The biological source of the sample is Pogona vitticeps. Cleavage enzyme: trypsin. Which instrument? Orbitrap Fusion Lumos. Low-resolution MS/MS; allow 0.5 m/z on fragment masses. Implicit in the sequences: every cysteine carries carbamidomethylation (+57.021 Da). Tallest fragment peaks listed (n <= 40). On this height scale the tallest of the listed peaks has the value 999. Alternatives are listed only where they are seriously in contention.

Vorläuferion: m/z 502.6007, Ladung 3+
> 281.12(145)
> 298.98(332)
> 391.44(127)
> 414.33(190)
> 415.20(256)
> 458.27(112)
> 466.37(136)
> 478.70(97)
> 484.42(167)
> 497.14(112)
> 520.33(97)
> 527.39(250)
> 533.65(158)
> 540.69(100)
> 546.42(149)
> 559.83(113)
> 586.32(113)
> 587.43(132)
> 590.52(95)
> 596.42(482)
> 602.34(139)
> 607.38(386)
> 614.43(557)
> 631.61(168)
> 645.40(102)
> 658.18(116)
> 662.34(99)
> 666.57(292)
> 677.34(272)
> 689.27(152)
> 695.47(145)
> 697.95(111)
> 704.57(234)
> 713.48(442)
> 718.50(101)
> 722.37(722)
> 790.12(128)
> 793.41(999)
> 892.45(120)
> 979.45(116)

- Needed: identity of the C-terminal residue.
  Lysine (K).

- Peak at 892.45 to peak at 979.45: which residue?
  A gap of 87.00 fits serine (S), residue mass 87.03.

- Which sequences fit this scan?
  KGEVLSVADSEMLK (prob. 0.99)

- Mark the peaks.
  y3 at 391.44, y4 at 520.33, y5 at 607.38, y6 at 722.37, y7 at 793.41, y8 at 892.45, y9 at 979.45, y11^2 at 596.42, y13^2 at 689.27, b4 at 414.33, b5 at 527.39, b6 at 614.43, b7 at 713.48, b7-H2O at 695.47

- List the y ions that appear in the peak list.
  y3, y4, y5, y6, y7, y8, y9, y11 and y13.